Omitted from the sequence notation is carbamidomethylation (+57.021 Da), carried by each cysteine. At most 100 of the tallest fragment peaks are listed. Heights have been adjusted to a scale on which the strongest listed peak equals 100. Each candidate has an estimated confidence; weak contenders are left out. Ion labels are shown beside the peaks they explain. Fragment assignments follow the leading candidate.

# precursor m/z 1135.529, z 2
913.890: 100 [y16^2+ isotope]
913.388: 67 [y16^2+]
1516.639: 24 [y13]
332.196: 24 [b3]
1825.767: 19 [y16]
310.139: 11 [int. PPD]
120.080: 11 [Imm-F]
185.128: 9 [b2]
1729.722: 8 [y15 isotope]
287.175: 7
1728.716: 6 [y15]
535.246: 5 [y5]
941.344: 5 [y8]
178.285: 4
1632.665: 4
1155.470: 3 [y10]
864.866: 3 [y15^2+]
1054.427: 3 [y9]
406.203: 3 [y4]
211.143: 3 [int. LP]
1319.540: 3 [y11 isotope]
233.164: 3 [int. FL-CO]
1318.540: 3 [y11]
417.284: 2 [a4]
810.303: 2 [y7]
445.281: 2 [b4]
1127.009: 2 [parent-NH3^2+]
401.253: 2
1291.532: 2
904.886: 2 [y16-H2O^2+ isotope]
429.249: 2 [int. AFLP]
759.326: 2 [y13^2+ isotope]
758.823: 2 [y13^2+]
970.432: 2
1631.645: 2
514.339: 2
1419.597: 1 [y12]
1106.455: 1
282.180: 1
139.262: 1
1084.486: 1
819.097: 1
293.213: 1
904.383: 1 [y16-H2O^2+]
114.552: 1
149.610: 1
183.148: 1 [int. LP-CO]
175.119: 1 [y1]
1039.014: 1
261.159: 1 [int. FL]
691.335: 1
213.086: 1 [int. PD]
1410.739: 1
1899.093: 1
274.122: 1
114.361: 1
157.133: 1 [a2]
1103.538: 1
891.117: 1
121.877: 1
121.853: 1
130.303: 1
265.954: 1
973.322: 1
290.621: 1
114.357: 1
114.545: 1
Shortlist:
* LAFLPPDPTYTLMCDESGSR, secure, 99%
Calculated mass: 2269.0395 Da
Matched intensity: 87%
Backbone bonds with an ion: 14 of 19
Protein match: Alpha/beta hydrolase domain-containing protein 17B (ABHD17B, Q5VST6)
Residues whose order the peaks leave open: L1-A2, P6-D7, C14-D15, S17-S19

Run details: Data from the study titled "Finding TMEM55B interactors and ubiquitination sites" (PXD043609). Taxonomy: Homo sapiens. Experimental condition: strain: U2OS; material: cells; genotype: overexpression of TMEM55B-GFP; extract: GFP immunoprecipitation, gel bands. Enzymatic digestion was performed using trypsin. Instrument: Orbitrap Fusion Lumos, HCD.